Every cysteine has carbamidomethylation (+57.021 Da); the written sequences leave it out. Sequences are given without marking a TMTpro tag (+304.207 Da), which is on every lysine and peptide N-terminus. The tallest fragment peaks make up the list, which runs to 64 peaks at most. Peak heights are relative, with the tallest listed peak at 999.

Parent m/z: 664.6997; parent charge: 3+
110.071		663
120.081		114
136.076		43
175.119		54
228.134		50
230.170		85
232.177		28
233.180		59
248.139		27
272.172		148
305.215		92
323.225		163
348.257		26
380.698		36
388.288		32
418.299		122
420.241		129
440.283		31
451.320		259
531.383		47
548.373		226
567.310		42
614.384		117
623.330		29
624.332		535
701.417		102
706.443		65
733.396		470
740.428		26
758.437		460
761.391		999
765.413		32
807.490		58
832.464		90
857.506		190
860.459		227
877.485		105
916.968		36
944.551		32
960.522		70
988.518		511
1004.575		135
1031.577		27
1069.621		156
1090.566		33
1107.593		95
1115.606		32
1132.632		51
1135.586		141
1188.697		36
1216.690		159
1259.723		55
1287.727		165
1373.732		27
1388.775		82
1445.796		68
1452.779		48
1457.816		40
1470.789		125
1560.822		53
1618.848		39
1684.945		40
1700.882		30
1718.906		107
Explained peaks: 451.320 y1 +K, 614.384 y2 +Y, 701.417 y3 +S, 758.437 y4 +G, 857.506 y5 +V, 1004.575 y6 +F, 1132.632 y7 +Q, 420.241 b1 +D, 567.310 b2 +F, 624.332 b3 +G, 761.391 b4 +H, 860.459 b5 +V, 988.518 b6 +Q, 1135.586 b7 +F, 740.428 y4-H2O, 1115.606 y7-NH3, 733.396 a4, 832.464 a5, 960.522 a6, 1107.593 a7, 228.134 VQ internal, 110.071 Imm-H, 120.081 Imm-F, 136.076 Imm-Y, 305.215 intact tag
Shortlist: {"DFGHVQFVGSYK": "99%"}
Modifications: only the fixed ones; Formula: C81[13C]14H140N18[15N]4O24; Theoretical neutral mass: 1991.0762 Da; Mass error: +0.5 ppm; Matched intensity: 67%; Cleavages seen: 11 of 11; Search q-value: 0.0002; Species: Rattus norvegicus; Order taken from the database: none

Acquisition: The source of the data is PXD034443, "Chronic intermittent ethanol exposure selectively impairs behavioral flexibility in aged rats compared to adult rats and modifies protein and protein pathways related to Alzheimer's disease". This sample is of Rattus norvegicus origin. Sample conditions: material: hippocampus; time: aged (70 weeks old at start); tmt mix: ethanol gavage and water gavage rats; fraction: 10. Digestion protease: trypsin. Mass spectrometer used: Q Exactive HF.